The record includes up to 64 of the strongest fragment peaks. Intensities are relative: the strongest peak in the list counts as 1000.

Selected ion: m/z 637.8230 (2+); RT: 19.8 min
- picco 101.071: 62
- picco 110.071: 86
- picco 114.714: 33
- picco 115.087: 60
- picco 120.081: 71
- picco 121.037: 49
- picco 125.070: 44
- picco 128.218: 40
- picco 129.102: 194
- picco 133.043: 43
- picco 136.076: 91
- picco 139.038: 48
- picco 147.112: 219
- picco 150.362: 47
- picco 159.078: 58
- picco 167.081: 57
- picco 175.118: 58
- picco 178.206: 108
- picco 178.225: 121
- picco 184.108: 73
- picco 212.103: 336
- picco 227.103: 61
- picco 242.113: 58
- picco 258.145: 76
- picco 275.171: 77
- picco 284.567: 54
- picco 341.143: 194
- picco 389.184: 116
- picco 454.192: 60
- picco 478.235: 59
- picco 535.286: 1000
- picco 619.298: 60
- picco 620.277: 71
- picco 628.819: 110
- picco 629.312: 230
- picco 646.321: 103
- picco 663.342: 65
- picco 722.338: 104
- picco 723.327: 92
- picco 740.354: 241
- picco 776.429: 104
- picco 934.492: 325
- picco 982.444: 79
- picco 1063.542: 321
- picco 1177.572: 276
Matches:
- PNEGTLQPYQK | confident, 99%
Modifications: none
Explained intensity: 77%
Backbone bonds with an ion: 8 of 10
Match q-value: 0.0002
Cleavage: one end was not made by the enzyme
Order not shown by the fragments: G4-T5, P8-Y9
Labelled peaks:
101.07 immonium Q
129.10 y1-H2O
136.08 immonium Y
147.11 y1
159.08 int. GT
184.11 a2
212.10 b2
258.15 y2-NH3
275.17 y2
341.14 b3
389.18 int. QPY
535.29 y4
628.82 precursor-H2O^2+
629.31 precursor-NH3^2+
646.32 y5-NH3
663.34 y5
722.34 b7-H2O
723.33 b7-NH3
740.35 b7
776.43 y6
934.49 y8
1063.54 y9
1177.57 y10

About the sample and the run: Conditions of this sample: run type: standard; material: synthetic tryptic peptide pool. Acquired on Orbitrap Fusion ETD with HCD. No biological sample was used; the peptides were synthesised.